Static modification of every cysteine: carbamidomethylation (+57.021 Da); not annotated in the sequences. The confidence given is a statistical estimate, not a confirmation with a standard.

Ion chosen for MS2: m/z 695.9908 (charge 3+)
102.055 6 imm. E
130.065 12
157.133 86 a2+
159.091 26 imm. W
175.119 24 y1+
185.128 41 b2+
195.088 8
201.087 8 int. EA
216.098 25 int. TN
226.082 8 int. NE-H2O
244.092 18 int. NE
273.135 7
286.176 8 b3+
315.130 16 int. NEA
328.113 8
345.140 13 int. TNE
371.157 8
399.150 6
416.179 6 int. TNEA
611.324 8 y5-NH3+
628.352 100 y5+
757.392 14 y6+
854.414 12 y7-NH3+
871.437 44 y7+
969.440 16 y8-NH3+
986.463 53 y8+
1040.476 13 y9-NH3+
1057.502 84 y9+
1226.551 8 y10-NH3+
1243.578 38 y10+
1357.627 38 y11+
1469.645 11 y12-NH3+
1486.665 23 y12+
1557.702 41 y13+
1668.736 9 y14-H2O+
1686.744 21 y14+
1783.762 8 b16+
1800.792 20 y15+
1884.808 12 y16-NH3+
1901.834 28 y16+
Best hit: ALTNEAENWADNEPNNKR [almost certain]
Elemental formula: C86H132N28O33
Calculated monoisotopic mass: 2084.9512 Da
Precursor mass error: -0.3 ppm
Share of listed intensity explained: 95%
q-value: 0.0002
Protein's organism: Homo sapiens
Observed mass: 2084.951 Da
Residues the ladder does not order: A1-L2, P14-N16

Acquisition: Species sampled: Homo sapiens. Experimental condition: strain: peripheral blood mononuclear cells; material: whole cell lysate; extract: affinity pull-down on immobilised UNC0965 (biotinylated UNC0638). The digest was prepared with trypsin. Mass spectrometer used: Q Exactive. Fragment m/z values are singly charged equivalents where a charge could be assigned, and as recorded otherwise.